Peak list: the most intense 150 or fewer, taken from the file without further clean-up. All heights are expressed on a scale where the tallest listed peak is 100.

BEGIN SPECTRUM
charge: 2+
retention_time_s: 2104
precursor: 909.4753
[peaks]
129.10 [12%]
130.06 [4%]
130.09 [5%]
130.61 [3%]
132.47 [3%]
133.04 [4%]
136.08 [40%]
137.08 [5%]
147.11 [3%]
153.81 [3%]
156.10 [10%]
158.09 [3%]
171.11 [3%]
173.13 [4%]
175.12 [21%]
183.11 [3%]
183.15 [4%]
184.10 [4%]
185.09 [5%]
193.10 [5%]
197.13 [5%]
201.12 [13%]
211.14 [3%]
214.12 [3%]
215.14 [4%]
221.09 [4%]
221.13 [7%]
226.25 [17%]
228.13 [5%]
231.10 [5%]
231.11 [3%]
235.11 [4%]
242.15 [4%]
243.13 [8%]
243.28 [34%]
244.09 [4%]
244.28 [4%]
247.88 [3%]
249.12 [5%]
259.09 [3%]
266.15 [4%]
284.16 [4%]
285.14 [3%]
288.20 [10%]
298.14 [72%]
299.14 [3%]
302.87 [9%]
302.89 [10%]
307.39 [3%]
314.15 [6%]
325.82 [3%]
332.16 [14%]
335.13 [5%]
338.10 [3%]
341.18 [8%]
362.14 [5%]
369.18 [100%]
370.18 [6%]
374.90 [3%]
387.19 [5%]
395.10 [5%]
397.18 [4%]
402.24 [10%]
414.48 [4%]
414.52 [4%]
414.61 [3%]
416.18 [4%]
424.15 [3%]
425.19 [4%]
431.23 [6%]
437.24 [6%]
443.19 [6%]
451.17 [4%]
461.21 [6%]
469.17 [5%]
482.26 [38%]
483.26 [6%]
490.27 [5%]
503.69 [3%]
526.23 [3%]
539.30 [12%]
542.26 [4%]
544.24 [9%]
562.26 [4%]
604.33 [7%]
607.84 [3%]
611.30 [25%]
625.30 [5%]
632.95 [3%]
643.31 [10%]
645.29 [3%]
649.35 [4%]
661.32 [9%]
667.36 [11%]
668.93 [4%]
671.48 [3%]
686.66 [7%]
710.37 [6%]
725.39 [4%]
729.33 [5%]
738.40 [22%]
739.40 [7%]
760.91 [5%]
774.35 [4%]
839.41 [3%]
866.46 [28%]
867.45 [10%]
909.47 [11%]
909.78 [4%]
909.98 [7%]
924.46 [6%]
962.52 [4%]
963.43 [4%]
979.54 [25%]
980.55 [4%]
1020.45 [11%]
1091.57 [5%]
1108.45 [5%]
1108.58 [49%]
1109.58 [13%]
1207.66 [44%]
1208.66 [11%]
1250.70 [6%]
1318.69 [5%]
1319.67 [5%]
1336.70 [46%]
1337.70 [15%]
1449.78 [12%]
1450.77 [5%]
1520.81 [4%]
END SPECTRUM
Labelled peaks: y1-17 158.09, a2 173.13, y1 175.12, b2-18 183.11, b2 201.12, int. LE-28 215.14, int. NL 228.13, int. LQ 242.15, int. LE 243.13, y2 288.20, b3 298.14, b3 iso1 299.14, a4 341.18, b4 369.18, b4 iso1 370.18, y3 402.24, b5 482.26, b5 iso1 483.26, y8^2+ 490.27, y4 539.30, y10^2+ 604.33, b6 611.30, y5 667.36, b7 710.37, y12^2+ 725.39, y6 738.40, y6 iso1 739.40, y13^2+ 760.91, b8 839.41, y7 866.46, y7 iso1 867.45, y8-17 962.52, y8 979.54, y8 iso1 980.55, y9-17 1091.57, y9 1108.58, y9 iso1 1109.58, y10 1207.66, y10 iso1 1208.66, y11-18 1318.69, y11-17 1319.67, y11 1336.70, y11 iso1 1337.70, y12 1449.78, y12 iso1 1450.77, y13 1520.81
Best match: TVN[Ammonia-loss]ALEVELQAQHNLR
Confidence in the match: moderate, 75%
Precursor neutral mass: 1816.936 Da

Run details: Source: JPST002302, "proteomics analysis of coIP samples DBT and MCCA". Sampled organism(s): Mus musculus. Sample conditions: treatment: anti-MCCA antibody pull-down. The proteins had been digested by trypsin. Setup: Q Exactive, HCD.